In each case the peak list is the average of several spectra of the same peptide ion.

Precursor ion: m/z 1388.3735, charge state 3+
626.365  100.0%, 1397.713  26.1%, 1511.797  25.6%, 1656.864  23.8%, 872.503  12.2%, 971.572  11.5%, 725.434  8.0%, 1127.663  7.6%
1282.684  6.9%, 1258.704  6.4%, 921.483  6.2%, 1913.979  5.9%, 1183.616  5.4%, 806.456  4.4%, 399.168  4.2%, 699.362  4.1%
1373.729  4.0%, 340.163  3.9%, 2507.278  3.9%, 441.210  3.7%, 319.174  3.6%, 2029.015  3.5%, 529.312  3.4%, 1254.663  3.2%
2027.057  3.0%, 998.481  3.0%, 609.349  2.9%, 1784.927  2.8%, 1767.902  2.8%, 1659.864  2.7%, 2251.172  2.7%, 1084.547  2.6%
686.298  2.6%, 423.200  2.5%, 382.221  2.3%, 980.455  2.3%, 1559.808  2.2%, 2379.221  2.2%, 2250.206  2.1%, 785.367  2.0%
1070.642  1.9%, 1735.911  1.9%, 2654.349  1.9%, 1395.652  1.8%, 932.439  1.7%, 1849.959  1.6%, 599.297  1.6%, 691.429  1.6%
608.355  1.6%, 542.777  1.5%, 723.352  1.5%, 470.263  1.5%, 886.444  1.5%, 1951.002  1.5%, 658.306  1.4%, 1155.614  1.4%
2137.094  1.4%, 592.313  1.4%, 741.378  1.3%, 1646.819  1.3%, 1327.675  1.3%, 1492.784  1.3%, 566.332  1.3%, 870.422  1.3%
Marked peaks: 319.174 y3, 340.163 int(PQN), 382.221 b4, 399.168 int(PWD), 441.210 int(PQNT), 529.312 y5, 542.777 b10 2+, 592.313 b11 2+, 608.355 y6-H2O, 626.365 y6, 686.298 int(PWDMGV), 691.429 b7, 699.362 b13 2+, 725.434 y7, 806.456 b8, 872.503 y8, 921.483 b9, 971.572 y9, 1070.642 y10, 1084.547 b10, 1127.663 y11, 1155.614 a11, 1183.616 b11, 1258.704 y12, 1282.684 b12, 1373.729 y13, 1397.713 b13, 1492.784 b14-H2O, 1559.808 y14, 1656.864 y15, 1735.911 b16, 1767.902 y16-NH3, 1784.927 y16, 1849.959 b17, 1913.979 y17, 1951.002 b18, 2027.057 y18, 2137.094 b19, 2379.221 b21, 2507.278 b22
Putative peptide: PAGRPLVDDYVVDIPQNTWIEQPWDMGVVFVPPISGR (very high)
Elemental formula: C192H288N48O54S
Theoretical neutral mass: 4162.0986 Da
Share of listed intensity explained: 80%
Bonds covered: 26 of 36

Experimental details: Derived from Escherichia coli. Fragmentation technique: HCD.